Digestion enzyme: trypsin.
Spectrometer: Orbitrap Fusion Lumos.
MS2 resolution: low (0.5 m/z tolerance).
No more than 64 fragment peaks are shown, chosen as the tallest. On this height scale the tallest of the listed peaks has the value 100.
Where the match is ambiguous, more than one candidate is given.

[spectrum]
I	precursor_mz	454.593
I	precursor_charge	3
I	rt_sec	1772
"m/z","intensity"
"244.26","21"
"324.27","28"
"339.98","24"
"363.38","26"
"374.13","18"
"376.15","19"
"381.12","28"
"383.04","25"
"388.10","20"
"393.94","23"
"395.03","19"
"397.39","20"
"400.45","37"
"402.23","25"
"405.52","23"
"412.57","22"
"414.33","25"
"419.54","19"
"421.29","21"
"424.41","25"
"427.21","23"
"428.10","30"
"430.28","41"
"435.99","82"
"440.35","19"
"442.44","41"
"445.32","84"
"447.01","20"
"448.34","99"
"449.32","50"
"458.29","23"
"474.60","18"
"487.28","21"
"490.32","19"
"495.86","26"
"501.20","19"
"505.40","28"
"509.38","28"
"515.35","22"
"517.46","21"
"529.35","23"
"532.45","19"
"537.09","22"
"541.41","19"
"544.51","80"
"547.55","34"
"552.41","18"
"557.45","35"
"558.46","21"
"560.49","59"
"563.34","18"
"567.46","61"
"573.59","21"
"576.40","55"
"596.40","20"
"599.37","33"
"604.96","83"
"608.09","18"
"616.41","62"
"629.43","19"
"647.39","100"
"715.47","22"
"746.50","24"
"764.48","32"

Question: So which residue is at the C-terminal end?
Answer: K (lysine).

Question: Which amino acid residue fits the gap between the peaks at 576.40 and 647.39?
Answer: Delta = 70.99; match: alanine (A) (residue mass 71.04).

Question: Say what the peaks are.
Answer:
  647.39 y6
  616.41 b6
  576.40 y5
  324.27 y6^2
  505.40 y4
  424.41 y8^2
  746.50 y7
  393.94 b8^2
  515.35 b5
  715.47 b7
  376.15 y3

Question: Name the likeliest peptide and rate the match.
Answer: TKEGVTVAAEKTK (99%)